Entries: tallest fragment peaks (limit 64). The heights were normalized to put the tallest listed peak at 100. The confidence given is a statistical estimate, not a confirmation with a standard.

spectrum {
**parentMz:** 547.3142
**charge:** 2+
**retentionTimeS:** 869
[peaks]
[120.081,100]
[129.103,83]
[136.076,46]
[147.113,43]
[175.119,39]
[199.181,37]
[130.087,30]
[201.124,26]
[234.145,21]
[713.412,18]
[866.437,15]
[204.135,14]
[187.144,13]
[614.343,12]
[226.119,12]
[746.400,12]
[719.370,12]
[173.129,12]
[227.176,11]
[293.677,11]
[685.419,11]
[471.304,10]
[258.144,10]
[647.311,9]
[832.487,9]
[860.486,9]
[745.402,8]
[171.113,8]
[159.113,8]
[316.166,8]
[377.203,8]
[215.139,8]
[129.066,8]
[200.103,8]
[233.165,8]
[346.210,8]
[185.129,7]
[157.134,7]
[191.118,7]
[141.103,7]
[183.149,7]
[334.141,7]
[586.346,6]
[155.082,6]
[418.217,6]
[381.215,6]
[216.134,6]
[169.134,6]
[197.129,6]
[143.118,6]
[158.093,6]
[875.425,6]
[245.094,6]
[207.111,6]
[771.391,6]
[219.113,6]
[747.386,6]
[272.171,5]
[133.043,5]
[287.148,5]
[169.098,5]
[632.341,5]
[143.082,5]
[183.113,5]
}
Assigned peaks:
  147.113 y1 +K
  234.145 y2 +S
  381.215 y3 +F
  418.217 b3 +FRN
  258.144 b4++ +P
  614.343 b5 +V
  713.412 b6 +V
  860.486 b7 +F
  129.103 y1-H2O
  130.087 y1-NH3
  216.134 y2-H2O
  287.148 b2-NH3
  586.346 a5
  685.419 a6
  832.487 a7
  120.081 imm(F)
Candidate sequences:
#1 FRNPVVFSK (confident, 99%)
Mods: none
Chemical formula: C52H80N14O12
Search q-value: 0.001
Protein match: EH domain-binding protein 1 (EHBP1, Q8NDI1)
Residues: 1000-1008
Species: Homo sapiens
Order not fixed by the main ion series: F1-N3

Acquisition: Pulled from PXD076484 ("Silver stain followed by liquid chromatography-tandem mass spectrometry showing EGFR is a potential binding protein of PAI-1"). The sample was obtained from Homo sapiens. Enzymatic digestion was performed using trypsin. The peptide ions were fragmented by HCD; the mass spectrometer was Q Exactive Plus.